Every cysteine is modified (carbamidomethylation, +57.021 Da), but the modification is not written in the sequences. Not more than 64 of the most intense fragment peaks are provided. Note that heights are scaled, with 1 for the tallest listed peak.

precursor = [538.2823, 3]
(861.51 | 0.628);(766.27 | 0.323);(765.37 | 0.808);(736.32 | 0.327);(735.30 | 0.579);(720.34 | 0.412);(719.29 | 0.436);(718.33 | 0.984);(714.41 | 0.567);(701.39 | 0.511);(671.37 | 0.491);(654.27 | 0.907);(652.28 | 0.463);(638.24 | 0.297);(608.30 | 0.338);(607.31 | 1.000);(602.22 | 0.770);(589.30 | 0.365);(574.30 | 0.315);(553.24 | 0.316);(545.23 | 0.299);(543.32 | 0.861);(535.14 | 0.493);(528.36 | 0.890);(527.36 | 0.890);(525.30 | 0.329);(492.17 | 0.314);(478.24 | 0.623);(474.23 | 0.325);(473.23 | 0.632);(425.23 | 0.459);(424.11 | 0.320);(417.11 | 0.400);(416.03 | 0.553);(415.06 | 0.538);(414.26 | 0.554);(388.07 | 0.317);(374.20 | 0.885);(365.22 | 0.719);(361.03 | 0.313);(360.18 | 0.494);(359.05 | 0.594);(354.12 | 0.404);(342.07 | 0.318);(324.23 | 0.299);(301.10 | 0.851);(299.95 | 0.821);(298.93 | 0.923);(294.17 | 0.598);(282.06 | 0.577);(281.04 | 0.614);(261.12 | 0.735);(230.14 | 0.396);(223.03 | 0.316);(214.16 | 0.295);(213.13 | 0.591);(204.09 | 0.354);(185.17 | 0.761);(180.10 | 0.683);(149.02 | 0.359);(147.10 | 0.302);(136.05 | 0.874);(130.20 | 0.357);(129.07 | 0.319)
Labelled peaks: 147.10 y1 | 294.17 y2 | 365.22 y3 | 478.24 y4 | 607.31 y5 | 735.30 y6 | 425.23 y7 2+ | 261.12 b2 | 374.20 b3 | 473.23 b4 | 602.22 b5 | 765.37 b6 | 129.07 y1-H2O | 136.05 Imm-Y | 608.30 y5 isotope | 736.32 y6 isotope | 766.27 b6 isotope
Possible sequences:
1) LM[Oxidation]IVEYLQELAM[Oxidation]K, 99%
Mods: oxidation on M2 and oxidation on M12 | Mass error: -0.1 ppm | Bond coverage: 11 of 12 | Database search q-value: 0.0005 | Protein: Beta-ketoacyl synthase (Tery_3822, Q10Y08) | Position in protein: 1013-1025 | Protein's organism: Trichodesmium erythraeum | Stretches of unproven order: L1-M2

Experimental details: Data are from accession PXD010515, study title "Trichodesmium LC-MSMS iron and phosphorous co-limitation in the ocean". Species sampled: Trichodesmium erythraeum IMS101. Digestion: trypsin. The spectra were recorded on Orbitrap Fusion. MS2 resolution: low (0.5 m/z tolerance).